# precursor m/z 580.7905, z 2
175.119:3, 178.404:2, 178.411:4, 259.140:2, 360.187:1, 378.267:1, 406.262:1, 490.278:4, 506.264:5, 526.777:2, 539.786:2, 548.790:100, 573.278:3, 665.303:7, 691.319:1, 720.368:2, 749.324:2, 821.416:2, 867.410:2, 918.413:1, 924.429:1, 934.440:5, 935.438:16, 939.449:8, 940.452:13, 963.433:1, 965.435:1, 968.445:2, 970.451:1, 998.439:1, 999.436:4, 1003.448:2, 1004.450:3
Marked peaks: 175.119 y1; 406.262 b1; 259.140 y2-NH3; 360.187 y3-NH3; 691.319 y6-CH4SO; 720.368 b4-CH4SO; 821.416 b5-CH4SO; 867.410 b5-H2O; 968.445 b6-H2O; 378.267 a1; 548.790 prec-CH4SO²⁺
Ranked matches:
#1 (+304.21)-TM(+15.99)C(+57.02)ATTR: weak

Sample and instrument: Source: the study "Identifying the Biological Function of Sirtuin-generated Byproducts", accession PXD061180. Organism of origin: Homo sapiens. Experimental condition: strain: HCT116; material: cell lysate; extract: soluble fraction after 48-58 °C heat gradient; multiplexed treatments: water control, O-acetyl-ADP-ribose, ADP-ribose, nicotinamide, NAD, AMP (1 mM each). Digestion of the proteins employed trypsin. The fragmentation method was HCD, and the measurements were made on Orbitrap Fusion Lumos.